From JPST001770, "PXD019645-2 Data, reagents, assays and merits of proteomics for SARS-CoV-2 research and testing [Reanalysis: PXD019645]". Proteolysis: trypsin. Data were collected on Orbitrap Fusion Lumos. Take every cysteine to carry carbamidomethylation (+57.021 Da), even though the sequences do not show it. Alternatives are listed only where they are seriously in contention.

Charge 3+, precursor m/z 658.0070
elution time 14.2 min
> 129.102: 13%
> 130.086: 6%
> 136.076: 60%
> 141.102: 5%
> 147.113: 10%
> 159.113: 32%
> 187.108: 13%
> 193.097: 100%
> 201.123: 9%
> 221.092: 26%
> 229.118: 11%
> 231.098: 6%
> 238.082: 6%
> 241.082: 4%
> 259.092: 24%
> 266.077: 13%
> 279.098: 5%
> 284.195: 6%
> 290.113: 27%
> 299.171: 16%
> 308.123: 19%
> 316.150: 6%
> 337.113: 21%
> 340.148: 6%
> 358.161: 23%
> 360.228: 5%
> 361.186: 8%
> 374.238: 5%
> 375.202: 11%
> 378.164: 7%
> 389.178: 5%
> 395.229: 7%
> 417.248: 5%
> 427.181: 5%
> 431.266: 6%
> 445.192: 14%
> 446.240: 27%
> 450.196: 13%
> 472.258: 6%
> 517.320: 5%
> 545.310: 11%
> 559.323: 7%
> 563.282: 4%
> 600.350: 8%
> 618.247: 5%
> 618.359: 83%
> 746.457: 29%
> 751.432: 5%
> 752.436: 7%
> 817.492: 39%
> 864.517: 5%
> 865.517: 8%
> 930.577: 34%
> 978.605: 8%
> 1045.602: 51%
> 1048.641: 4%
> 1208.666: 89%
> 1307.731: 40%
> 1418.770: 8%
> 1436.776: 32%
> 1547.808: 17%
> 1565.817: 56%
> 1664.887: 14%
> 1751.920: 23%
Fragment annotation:
193.097  a2
1208.666  y11
618.359  y6
136.076  imm Y
1565.817  y14
1045.602  y10
1307.731  y12
817.492  y8
930.577  y9
159.113  y3++
1436.776  y13
746.457  y7
290.113  b3-H2O
221.092  b2
259.092  internal-EE
1751.920  y16
358.161  internal-VEE
308.123  b3
1547.808  y14-H2O
445.192  internal-SVEE
1664.887  y15
129.102  y1-H2O
187.108  internal-SV
375.202  internal-FGGL
229.118  internal-VE
147.113  y1
201.123  internal-VE-CO
1418.770  y13-H2O
378.164  internal-VYD
340.148  internal-VEE-H2O
130.086  y1-NH3
316.150  internal-SVE
231.098  internal-EE-CO
472.258  internal-PFGGL
374.238  y4
279.098  internal-YD
389.178  b4-H2O
241.082  internal-EE-H2O
ID: GYSVEEVYDLAKPFGGLK
Conf.: 99%
Formula: C92H138N20O28
Theoretical neutral mass: 1970.9989 Da
Precursor mass error: +0.1 ppm
Neutral mass: 1970.999 Da
Residues whose order the peaks leave open: G1-Y2, P13-F14, G16-L17